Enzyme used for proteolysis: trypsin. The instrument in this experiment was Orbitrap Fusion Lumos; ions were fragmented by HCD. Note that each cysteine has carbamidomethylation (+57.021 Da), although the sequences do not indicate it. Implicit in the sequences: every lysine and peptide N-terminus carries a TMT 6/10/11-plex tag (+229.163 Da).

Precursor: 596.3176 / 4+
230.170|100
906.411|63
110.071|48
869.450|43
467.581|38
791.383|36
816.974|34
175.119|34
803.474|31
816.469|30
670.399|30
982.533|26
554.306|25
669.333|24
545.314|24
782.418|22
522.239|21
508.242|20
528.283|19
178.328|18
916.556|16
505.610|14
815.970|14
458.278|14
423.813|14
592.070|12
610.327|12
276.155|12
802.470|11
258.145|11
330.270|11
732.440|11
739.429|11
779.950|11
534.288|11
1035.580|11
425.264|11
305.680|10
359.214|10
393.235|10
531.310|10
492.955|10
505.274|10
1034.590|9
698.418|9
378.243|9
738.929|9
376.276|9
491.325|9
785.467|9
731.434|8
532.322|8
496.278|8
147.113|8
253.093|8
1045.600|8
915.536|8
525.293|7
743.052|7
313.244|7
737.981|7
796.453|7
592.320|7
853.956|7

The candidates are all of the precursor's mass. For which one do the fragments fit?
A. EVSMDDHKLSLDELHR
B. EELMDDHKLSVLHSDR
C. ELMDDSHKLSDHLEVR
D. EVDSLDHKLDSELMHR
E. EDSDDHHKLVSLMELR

A, which is EVSMDDHKLSLDELHR.

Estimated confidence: confident, 99%
What each peak is: intact tag (230.170) | b(6) (906.411) | immonium H (110.071) | y(7) (869.450) | b(8)^3+ (467.581) | b(5) (791.383) | y(1) (175.119) | y(9)^2+ (670.399) | y(8) (982.533) | y(4) (554.306) | y(5) (669.333) | b(3) (545.314) | y(6) (782.418) | b(7)^2+ (522.239) | b(9)^3+ M+1 (505.610) | b(2) (458.278) | b(12)^3+ (610.327) | y(10)^2+ M+1 (739.429) | b(10)^3+ (534.288) | y(3) (425.264) | b(1) (359.214) | y(10)^3+ (492.955) | b(9)^3+ (505.274) | y(10)^2+ (738.929) | internal-DH (253.093) | y(12)^2+ (853.956)